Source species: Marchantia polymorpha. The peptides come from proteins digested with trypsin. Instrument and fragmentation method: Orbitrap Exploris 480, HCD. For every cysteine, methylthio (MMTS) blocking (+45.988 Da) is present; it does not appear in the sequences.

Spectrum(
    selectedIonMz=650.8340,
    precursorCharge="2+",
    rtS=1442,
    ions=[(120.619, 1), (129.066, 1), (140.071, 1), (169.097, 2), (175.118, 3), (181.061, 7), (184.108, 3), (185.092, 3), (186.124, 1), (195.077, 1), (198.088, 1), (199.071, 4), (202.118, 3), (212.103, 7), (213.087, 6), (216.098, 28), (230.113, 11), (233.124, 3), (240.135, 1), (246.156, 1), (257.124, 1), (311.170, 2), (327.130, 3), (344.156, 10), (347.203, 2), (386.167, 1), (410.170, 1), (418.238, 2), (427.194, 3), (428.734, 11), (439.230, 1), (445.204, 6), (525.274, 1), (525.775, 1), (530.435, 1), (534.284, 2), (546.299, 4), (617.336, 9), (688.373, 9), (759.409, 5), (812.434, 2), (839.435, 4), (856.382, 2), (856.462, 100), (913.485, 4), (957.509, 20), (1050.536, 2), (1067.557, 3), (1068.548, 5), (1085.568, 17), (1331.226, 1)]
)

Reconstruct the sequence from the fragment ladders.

At charge 2+, a precursor m/z of 650.8340 gives a neutral mass of 1299.653 Da.

y ladder, starting at 19.018 for water plus a proton, read from the C-terminus:
y1 175.118: +156.100 = R
y2 246.156: +71.038 = A
y3 347.203: +101.047 = T
y4 418.238: +71.035 = A
y5 546.299: +128.061 = Q
y6 617.336: +71.037 = A
y7 688.373: +71.037 = A
y8 759.409: +71.036 = A
y9 856.462: +97.053 = P
y10 957.509: +101.047 = T
y11 1085.568: +128.059 = Q
Last y ion to MH+: 215.09 = a gap that could be N + T, or Q + S

With a proton (1.007) as the starting point, the b ladder from the N-terminus reads:
b2 216.098: +215.091 = a gap that could be N + T, or Q + S
b3 344.156: +128.058 = Q
b4 445.204: +101.048 = T

Result: [215.091 Da]QTPAAAQATAR, incomplete where a mass is shown.

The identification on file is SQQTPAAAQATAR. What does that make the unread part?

The gap of 215.091 is SQ, calculated 215.091.
The whole peptide comes to 1299.653 Da, against 1299.653 measured.

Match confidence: 99%
Ions assigned: 169.097 int(PA), 175.118 y1, 198.088 b2-H2O, 199.071 b2-NH3, 202.118 int(QT-CO), 212.103 int(QT-H2O), 216.098 b2, 230.113 int(QT), 240.135 int(PAA), 246.156 y2, 257.124 int(QQ), 311.170 int(PAAA), 327.130 b3-NH3, 344.156 b3, 347.203 y3, 418.238 y4, 427.194 b4-H2O, 428.734 y9^2, 439.230 int(PAAAQ), 445.204 b4, 534.284 y11-H2O^2, 546.299 y5, 617.336 y6, 688.373 y7, 759.409 y8, 839.435 y9-NH3, 856.462 y9, 957.509 y10, 1067.557 y11-H2O, 1068.548 y11-NH3, 1085.568 y11